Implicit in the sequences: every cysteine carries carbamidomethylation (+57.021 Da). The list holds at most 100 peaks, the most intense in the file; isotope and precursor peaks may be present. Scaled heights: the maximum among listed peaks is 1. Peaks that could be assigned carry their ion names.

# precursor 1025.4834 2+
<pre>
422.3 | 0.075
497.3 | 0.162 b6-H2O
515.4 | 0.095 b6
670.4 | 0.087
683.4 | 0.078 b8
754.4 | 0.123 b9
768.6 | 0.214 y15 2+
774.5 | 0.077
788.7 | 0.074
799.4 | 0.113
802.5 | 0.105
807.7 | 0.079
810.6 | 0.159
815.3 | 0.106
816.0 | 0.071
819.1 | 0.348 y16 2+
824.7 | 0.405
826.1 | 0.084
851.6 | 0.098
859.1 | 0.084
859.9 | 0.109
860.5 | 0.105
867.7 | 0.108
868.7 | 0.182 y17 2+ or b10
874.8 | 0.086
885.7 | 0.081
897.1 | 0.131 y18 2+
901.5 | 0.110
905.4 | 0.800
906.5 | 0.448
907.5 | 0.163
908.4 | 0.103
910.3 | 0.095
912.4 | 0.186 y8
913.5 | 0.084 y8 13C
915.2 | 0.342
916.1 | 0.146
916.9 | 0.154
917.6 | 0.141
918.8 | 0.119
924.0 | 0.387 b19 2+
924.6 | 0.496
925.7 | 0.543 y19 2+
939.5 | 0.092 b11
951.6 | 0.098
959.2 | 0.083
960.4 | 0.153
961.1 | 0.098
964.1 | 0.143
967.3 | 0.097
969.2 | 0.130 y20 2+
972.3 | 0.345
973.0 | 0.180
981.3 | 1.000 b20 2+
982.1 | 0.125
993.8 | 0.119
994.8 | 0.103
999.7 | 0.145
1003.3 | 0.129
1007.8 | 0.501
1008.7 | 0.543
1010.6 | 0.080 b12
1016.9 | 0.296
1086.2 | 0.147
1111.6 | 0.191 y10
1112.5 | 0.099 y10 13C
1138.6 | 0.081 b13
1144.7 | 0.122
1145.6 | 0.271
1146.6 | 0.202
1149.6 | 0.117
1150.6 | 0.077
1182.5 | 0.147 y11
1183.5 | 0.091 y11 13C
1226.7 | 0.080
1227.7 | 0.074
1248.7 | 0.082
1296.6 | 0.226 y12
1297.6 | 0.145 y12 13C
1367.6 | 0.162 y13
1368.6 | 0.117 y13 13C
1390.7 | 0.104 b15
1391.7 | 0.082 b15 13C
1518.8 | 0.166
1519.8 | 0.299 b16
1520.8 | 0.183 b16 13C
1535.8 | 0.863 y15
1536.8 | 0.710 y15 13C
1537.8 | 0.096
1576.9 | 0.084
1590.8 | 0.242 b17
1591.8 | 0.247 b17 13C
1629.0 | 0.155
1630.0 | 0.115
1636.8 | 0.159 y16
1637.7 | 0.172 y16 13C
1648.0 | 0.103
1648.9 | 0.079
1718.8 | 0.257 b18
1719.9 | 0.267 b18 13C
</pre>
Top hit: ISGGVTPAANAAQHDEAQQNA (near certain, 99%)
Modifications: none | Formula: C83H132N28O33 | Calculated monoisotopic mass: 2048.9512 Da | Precursor mass error: +0.5 ppm | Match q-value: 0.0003 | Source protein: Immunoglobulin G-binding protein A (spa, P38507) | Protein's organism: Staphylococcus aureus | Observed mass: 2048.952 Da | Peptide ends: one end was not made by the enzyme | Order not shown by the fragments: G4-V5, P7-A8, H14-D15

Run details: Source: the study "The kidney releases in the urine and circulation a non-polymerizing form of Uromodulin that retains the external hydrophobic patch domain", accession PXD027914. The biological material was derived from Homo sapiens. Experimental condition: method: Orbitrap Fusion Lumos, chymotrypsin digest, CID. Cleavage enzyme: chymotrypsin. Fragment ions were generated by CID. Low-resolution MS/MS; allow 0.5 m/z on fragment masses.